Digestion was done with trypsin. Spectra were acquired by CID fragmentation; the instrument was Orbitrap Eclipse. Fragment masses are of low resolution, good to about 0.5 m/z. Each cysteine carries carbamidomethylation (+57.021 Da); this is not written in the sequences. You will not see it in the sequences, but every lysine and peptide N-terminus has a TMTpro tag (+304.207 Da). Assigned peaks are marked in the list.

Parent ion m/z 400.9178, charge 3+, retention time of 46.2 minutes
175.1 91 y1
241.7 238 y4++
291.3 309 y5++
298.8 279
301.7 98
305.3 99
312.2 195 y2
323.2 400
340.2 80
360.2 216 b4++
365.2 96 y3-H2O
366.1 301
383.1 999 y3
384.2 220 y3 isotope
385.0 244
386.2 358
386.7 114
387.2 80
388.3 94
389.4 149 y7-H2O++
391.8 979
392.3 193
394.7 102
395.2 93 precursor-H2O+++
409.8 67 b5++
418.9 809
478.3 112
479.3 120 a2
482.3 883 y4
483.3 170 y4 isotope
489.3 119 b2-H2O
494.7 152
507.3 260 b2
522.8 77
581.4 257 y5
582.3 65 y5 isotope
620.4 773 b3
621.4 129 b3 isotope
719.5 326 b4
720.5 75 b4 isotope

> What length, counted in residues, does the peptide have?
8 amino acid residues.

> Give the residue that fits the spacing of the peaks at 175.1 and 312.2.
The two peaks differ by 137.1; this matches histidine (H), residue mass 137.1.

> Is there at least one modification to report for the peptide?
Negative.

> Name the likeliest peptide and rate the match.
TTLVVAHR
ID confidence: 0.99

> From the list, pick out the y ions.
y1, y2, y3, y4 and y5.

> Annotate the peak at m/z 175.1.
Peak m/z 175.1 -> y1: the last residue (R), charge 1+.